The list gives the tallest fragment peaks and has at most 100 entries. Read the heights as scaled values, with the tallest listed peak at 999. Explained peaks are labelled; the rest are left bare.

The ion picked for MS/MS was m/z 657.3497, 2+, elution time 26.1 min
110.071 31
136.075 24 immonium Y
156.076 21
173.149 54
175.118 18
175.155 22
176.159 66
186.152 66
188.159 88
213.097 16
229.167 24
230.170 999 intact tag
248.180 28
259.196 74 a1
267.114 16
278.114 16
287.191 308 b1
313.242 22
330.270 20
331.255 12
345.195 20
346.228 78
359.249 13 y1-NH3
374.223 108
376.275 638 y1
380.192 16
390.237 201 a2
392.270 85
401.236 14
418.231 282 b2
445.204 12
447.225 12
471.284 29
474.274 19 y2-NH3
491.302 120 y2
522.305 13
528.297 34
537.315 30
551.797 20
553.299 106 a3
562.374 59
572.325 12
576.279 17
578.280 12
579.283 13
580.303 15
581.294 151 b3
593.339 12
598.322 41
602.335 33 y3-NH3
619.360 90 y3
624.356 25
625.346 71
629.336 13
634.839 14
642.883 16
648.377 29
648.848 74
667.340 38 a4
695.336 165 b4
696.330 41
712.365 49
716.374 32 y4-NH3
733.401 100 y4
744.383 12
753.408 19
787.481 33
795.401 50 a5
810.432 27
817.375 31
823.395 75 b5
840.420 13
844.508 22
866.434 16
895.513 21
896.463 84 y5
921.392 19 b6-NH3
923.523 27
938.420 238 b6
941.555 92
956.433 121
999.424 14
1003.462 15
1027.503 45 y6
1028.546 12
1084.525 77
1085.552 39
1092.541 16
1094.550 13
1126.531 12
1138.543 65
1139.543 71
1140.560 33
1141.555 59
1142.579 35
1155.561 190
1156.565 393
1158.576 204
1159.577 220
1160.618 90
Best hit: [TMT6plex]-GMYNQDK[TMT6plex]
Match confidence: almost certain
Alternatives: none found
Theoretical neutral mass: 1312.6851 Da
Precursor error: -0.2 ppm
Intensity explained: 53%
Backbone bonds with an ion: 6 of 6
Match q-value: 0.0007
Termini: one end was not made by the enzyme
Stretches of unproven order: none

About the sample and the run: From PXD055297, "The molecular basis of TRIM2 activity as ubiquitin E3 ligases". The study covers Homo sapiens and Mus musculus. Recorded for this sample: method: TMT isobaric labelling, high pH reversed-phase fractionation, nanoLC-MS/MS DDA; fraction: fraction 11. Enzyme: trypsin. Fragmentation: HCD.